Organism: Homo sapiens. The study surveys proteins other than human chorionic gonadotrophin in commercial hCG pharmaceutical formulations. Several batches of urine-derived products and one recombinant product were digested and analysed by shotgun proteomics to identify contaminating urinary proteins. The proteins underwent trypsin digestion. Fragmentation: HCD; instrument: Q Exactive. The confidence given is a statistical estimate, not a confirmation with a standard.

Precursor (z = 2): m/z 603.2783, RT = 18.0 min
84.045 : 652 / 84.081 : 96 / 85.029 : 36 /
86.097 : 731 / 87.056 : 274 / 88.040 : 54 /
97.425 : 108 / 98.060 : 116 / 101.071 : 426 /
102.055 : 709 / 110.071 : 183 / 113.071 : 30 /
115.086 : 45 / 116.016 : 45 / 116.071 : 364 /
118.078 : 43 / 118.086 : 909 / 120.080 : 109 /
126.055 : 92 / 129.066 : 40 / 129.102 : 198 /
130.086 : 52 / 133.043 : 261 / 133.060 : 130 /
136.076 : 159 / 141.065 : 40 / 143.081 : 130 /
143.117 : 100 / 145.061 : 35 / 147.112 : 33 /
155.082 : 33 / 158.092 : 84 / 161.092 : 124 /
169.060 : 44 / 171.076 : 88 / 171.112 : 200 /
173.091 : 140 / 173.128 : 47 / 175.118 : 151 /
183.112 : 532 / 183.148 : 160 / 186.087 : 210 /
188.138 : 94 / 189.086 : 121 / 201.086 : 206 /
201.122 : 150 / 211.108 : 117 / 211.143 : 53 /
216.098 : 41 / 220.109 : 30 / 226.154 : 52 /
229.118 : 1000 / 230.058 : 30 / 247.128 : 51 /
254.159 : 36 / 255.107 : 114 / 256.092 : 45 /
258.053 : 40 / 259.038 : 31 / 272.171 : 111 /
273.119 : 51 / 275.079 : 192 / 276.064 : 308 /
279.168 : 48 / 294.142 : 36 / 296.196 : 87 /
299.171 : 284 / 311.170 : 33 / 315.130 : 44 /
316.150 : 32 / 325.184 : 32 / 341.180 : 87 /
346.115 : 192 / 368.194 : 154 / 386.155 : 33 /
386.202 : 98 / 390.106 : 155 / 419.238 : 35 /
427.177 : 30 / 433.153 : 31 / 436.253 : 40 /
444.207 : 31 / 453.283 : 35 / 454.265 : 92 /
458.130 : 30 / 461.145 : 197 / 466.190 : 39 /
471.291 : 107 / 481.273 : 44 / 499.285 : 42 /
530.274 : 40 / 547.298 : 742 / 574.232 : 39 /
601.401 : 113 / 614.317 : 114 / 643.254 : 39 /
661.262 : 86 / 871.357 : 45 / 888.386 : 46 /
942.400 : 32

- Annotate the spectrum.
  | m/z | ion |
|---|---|
| 118.09 | y1 |
| 247.13 | y2 |
| 171.11 | b2 |
| 299.17 | b3 |
| 386.20 | b4 |
| 499.29 | b5 |
| 614.32 | b6 |
| 888.39 | b8 |
| 229.12 | y2-H2O |
| 574.23 | y5-H2O |
| 368.19 | b4-H2O |
| 481.27 | b5-H2O |
| 871.36 | b8-NH3 |
| 942.40 | b9-NH3 |
| 143.12 | a2 |
| 471.29 | a5 |
| 255.11 | internal GQS-H2O |
| 273.12 | internal GQS |
| 315.13 | internal NAE |
| 316.15 | internal SLD |
| 346.12 | internal C[Carbamidomethyl]NA |
| 390.11 | internal DC[Carbamidomethyl]N |
| 444.21 | internal QSLD |
| 461.15 | internal DC[Carbamidomethyl]NA |
| 84.05 | immonium E-H2O |
| 86.10 | immonium L/I |
| 87.06 | immonium N |
| 88.04 | immonium D |
| 101.07 | immonium Q |
| 102.06 | immonium E |
| 133.04 | immonium C(cam) |

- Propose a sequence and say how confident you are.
  LGQSLDC[Carbamidomethyl]NAEV - 99%

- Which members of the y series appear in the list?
  y1 and y2.

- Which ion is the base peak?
  Identity of m/z 229.118: y2-H2O - the last 2 residues (EV), charge 1+ after loss of water.

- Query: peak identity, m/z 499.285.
  The signal at m/z 499.285 is annotated b5: the first 5 residues (LGQSL), charge 1+.